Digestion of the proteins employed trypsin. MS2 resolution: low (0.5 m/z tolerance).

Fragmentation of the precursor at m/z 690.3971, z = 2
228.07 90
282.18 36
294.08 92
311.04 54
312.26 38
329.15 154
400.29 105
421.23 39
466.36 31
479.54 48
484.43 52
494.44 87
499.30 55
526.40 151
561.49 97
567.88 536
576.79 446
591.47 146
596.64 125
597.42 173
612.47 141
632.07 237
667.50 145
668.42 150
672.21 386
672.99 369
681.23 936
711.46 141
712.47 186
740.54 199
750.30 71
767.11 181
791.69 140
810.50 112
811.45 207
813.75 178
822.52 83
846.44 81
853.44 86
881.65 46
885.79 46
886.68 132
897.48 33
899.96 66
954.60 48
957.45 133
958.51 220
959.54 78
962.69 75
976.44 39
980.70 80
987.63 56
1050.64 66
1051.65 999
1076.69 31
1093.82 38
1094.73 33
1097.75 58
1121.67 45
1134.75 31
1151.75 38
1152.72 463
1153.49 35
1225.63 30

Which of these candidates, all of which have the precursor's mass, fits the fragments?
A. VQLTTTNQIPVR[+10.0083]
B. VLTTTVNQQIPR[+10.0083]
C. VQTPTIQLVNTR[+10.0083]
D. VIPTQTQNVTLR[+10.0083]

Choose C, VQTPTIQLVNTR[+10.0083].

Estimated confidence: secure, 99%
Fragment ions: 228.07 [b2], 329.15 [b3], 400.29 [y3], 526.40 [y9^2], 567.88 [y10-18^2], 576.79 [y10^2], 612.47 [y5], 632.07 [y11-18^2], 681.23 [precursor-18^2], 740.54 [y6], 853.44 [y7], 881.65 [b8], 954.60 [y8], 962.69 [b9-18], 980.70 [b9], 1051.65 [y9], 1076.69 [b10-18], 1134.75 [y10-18], 1152.72 [y10]